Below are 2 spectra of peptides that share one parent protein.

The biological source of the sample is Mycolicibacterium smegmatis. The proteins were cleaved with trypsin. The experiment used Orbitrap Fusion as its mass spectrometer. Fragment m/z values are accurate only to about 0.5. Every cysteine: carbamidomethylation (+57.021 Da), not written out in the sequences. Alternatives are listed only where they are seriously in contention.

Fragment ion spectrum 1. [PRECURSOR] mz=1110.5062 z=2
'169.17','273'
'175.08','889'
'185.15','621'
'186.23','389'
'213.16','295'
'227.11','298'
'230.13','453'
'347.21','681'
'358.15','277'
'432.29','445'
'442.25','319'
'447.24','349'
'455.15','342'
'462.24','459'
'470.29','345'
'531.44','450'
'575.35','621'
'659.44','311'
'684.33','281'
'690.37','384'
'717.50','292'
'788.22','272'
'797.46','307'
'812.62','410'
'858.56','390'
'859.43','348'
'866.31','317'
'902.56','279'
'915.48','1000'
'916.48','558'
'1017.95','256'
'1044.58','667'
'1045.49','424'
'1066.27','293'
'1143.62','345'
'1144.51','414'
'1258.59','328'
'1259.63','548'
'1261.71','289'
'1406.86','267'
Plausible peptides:
1) AGQTDDGGLFDVEGPADIDTAR (99%)
Peak assignments:
175.08: y(1)+
347.21: y(3)+
358.15: b(4)+
455.15: b(5)-H2O+
462.24: y(4)+
575.35: y(5)+
684.33: b(8)-H2O+
690.37: y(6)+
788.22: y(15)++
797.46: b(9)-H2O+
858.56: y(8)+
915.48: y(9)+
916.48: y(9)+ isotope
1044.58: y(10)+
1045.49: y(10)+ isotope
1066.27: y(21)-H2O++
1143.62: y(11)+
1258.59: y(12)+

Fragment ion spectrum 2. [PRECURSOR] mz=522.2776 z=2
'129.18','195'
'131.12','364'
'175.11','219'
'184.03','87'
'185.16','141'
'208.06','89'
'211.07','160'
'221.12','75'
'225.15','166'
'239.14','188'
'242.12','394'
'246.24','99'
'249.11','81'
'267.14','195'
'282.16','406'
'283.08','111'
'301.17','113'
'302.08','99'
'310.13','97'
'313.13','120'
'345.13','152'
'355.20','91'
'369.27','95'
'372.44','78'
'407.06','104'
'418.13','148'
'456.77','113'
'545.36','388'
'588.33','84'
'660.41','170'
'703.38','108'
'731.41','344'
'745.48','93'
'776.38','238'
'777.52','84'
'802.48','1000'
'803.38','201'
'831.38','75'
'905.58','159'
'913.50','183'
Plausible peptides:
1) LQAADAEVAR (99%)
Peak assignments:
175.11: y(1)+
225.15: b(2)-NH3+
242.12: b(2)+
246.24: y(2)+
313.13: b(3)+
345.13: y(3)+
545.36: y(5)+
660.41: y(6)+
731.41: y(7)+
802.48: y(8)+
803.38: y(8)+ isotope
913.50: y(9)-NH3+

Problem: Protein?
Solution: YhaN AAA domain-containing protein (MSMEG_5002, A0R266).

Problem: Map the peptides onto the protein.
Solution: LQAADAEVAR (202-211), AGQTDDGGLFDVEGPADIDTAR (540-561).

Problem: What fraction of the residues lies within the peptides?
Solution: They cover 32 of 877 residues (4%).